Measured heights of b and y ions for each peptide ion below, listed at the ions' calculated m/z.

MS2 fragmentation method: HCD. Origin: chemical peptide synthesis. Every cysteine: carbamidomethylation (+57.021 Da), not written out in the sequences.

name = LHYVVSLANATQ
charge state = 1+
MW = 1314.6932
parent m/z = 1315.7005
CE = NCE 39
| mass | Intensity (%) | Ion |
| ---: | ---: | ---: |
| 147.076 | 2 | y1 |
| 248.124 | 2 | y2 |
| 251.150 | 81 | b2 |
| 414.214 | 100 | b3 |
| 513.282 | 15 | b4 |
| 612.350 | 4 | b5 |
| 699.382 | 3 | b6 |
END

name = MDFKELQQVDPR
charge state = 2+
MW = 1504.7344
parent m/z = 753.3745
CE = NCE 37
| mass | Intensity (%) | Ion |
| ---: | ---: | ---: |
| 175.119 | 13 | y1 |
| 247.075 | 8 | b2 |
| 272.172 | 100 | y2 |
| 387.199 | 2 | y3 |
| 394.143 | 2 | b3 |
| 522.238 | 1 | b4 |
| 614.326 | 2 | y5 |
| 651.281 | 6 | b5 |
| 742.384 | 3 | y6 |
| 764.365 | 2 | b6 |
| 855.468 | 5 | y7 |
| 984.511 | 5 | y8 |
| 1112.606 | 1 | y9 |
END

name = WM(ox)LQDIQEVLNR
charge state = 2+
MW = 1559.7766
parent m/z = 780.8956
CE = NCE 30
| mass | Intensity (%) | Ion |
| ---: | ---: | ---: |
| 175.119 | 7 | y1 |
| 289.162 | 12 | y2 |
| 334.122 | 60 | b2 |
| 402.246 | 21 | y3 |
| 447.206 | 14 | b3 |
| 501.314 | 17 | y4 |
| 575.265 | 3 | b4 |
| 614.338 | 1 | y10²⁺ |
| 630.357 | 18 | y5 |
| 687.856 | 2 | y11²⁺ |
| 690.292 | 3 | b5 |
| 758.416 | 44 | y6 |
| 803.376 | 1 | b6 |
| 871.500 | 28 | y7 |
| 986.527 | 44 | y8 |
| 1114.585 | 43 | y9 |
| 1227.669 | 100 | y10 |
| 1374.705 | 8 | y11 |
END

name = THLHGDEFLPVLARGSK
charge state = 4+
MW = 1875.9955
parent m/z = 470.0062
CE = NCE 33
| mass | Intensity (%) | Ion |
| ---: | ---: | ---: |
| 147.113 | 4 | y1 |
| 221.107 | 2 | b6³⁺ |
| 239.114 | 14 | b2 |
| 245.132 | 8 | b4²⁺ |
| 273.643 | 3 | b5²⁺ |
| 276.508 | 8 | y8³⁺ |
| 291.166 | 3 | y3 |
| 316.198 | 7 | y6²⁺ |
| 331.156 | 28 | b6²⁺ |
| 352.198 | 9 | b3 |
| 365.732 | 6 | y7²⁺ |
| 395.678 | 36 | b7²⁺ |
| 414.259 | 71 | y8²⁺ |
| 447.267 | 4 | y4 |
| 469.212 | 42 | b8²⁺ |
| 470.801 | 6 | y9²⁺ |
| 489.257 | 6 | b4 |
| 518.305 | 33 | y5 |
| 525.754 | 14 | b9²⁺ |
| 546.278 | 2 | b5 |
| 574.280 | 2 | b10²⁺ |
| 631.389 | 100 | y6 |
| 661.305 | 10 | b6 |
| 730.457 | 35 | y7 |
| 790.348 | 29 | b7 |
| 827.510 | 45 | y8 |
| 937.416 | 34 | b8 |
| 940.594 | 2 | y9 |
| 1050.500 | 6 | b9 |
END

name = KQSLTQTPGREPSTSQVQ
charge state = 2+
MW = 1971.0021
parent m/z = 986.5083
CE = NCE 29
| mass | Intensity (%) | Ion |
| ---: | ---: | ---: |
| 147.076 | 25 | y1 |
| 246.145 | 25 | y2 |
| 257.161 | 12 | b2 |
| 344.193 | 12 | b3 |
| 457.277 | 12 | b4 |
| 558.325 | 12 | b5 |
| 686.383 | 19 | b6 |
| 746.368 | 19 | y7 |
| 787.431 | 31 | b7 |
| 799.910 | 12 | b15²⁺ |
| 863.940 | 50 | b16²⁺ |
| 913.474 | 100 | b17²⁺ |
| 922.461 | 12 | y17²⁺ |
| 1185.586 | 88 | y11 |
| 1226.649 | 12 | b11 |
| 1286.634 | 25 | y12 |
| 1414.692 | 6 | y13 |
| 1515.740 | 12 | y14 |
END